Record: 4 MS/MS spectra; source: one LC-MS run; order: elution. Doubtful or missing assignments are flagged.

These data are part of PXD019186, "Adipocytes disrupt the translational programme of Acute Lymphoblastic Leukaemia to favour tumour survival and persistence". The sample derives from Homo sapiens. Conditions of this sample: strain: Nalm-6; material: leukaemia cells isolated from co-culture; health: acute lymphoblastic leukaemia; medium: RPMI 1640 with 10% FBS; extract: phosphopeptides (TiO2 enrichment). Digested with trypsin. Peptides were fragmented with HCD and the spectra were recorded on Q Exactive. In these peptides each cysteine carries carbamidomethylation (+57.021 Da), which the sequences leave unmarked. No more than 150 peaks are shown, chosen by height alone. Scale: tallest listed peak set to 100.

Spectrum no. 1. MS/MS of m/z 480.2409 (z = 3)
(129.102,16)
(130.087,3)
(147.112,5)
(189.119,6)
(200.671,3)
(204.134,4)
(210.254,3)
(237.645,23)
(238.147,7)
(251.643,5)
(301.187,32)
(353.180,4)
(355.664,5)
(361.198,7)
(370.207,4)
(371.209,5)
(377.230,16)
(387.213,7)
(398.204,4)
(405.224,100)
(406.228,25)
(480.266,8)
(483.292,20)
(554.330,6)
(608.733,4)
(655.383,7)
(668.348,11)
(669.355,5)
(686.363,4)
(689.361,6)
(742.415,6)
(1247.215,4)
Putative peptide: RFTPPSTALS(+79.97)PGK
Conf.: 99%
Calculated mass: 1437.7017 Da; Matched intensity: 76%
Labelled peaks:
- b3, 405.224
- y3, 301.187
- b3 M+1, 406.228
- y5-H3PO4, 483.292
- y1-H2O, 129.102
- a3, 377.230
- b6-H2O, 668.348
- b3-H2O, 387.213
- y7-H3PO4, 655.383
- y6-H3PO4, 554.330
- y8-H3PO4, 742.415
- b6-H2O M+1, 669.355
- y1, 147.112
- b4^2, 251.643
- y4-H3PO4, 370.207
- b6, 686.363
- y2, 204.134
- y1-NH3, 130.087

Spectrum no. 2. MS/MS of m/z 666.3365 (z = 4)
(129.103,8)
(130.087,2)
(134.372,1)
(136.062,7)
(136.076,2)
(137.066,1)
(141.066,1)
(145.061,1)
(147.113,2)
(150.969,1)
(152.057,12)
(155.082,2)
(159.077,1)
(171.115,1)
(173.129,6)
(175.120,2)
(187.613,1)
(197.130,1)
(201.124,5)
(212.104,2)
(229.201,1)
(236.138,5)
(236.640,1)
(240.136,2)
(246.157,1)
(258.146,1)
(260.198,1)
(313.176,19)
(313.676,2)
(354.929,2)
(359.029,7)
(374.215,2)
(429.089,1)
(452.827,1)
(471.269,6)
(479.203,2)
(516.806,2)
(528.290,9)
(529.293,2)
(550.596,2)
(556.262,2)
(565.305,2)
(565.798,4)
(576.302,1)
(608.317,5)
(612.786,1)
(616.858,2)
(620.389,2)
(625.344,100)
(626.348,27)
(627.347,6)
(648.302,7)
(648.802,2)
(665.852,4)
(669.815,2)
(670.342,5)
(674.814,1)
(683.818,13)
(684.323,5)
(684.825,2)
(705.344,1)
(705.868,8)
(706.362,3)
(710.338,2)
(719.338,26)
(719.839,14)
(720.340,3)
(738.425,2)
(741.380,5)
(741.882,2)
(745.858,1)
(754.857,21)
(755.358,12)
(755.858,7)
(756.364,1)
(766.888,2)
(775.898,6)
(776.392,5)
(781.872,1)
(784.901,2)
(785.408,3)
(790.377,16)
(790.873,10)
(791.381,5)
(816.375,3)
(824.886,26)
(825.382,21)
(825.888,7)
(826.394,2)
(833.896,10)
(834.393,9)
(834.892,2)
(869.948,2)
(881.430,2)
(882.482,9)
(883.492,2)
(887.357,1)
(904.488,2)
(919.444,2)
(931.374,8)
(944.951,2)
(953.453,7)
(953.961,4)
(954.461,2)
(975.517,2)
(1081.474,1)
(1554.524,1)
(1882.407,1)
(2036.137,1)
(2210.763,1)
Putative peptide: no reliable match

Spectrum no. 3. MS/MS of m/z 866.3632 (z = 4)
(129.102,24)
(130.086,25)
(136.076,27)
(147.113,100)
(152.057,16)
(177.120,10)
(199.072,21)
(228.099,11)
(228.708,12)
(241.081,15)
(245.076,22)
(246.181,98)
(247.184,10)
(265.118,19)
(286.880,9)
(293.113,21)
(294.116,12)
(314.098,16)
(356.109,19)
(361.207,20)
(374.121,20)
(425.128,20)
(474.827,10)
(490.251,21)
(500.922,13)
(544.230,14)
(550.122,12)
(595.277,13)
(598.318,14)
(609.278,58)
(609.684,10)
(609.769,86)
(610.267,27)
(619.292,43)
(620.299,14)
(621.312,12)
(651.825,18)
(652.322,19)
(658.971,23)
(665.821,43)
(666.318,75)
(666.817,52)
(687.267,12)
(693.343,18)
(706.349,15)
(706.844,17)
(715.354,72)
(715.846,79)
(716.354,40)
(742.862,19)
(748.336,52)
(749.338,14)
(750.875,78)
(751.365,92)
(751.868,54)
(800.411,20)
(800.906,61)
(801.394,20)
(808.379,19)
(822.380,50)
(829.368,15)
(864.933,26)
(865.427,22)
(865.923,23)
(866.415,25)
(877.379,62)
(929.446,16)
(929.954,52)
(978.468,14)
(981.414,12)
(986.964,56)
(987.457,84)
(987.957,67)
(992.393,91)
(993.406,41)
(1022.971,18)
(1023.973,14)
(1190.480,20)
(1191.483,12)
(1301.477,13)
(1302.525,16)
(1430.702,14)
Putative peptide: not identified

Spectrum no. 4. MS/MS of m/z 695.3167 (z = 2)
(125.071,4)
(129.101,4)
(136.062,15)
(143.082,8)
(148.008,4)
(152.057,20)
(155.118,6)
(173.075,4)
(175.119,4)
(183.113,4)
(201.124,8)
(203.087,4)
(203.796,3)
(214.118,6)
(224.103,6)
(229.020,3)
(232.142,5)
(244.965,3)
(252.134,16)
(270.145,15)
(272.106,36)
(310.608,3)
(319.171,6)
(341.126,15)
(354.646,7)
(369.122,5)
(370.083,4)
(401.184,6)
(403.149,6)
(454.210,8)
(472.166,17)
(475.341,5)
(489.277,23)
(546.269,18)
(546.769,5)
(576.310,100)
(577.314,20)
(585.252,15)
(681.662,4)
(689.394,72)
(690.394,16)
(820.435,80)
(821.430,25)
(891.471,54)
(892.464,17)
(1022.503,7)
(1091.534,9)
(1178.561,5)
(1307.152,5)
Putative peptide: LSS(+79.97)MAMISGLSGR
Conf.: 98%
Calculated mass: 1388.6193 Da; Matched intensity: 63%; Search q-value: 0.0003
Labelled peaks:
- y6, 576.310
- y8, 820.435
- y7, 689.394
- y9, 891.471
- y5, 489.277
- y6 M+1, 577.314
- y11-H3PO4^2, 546.269
- y7 M+1, 690.394
- b3-H3PO4, 270.145
- y11-H3PO4, 1091.534
- b2, 201.124
- y10, 1022.503
- b4-H3PO4, 401.184
- y3, 319.171
- y12-H3PO4, 1178.561
- y11-H3PO4^2 M+1, 546.769
- y2, 232.142
- internal S(+79.97)MA, 370.083
- y1, 175.119
- internal MA, 203.087
- b2-H2O, 183.113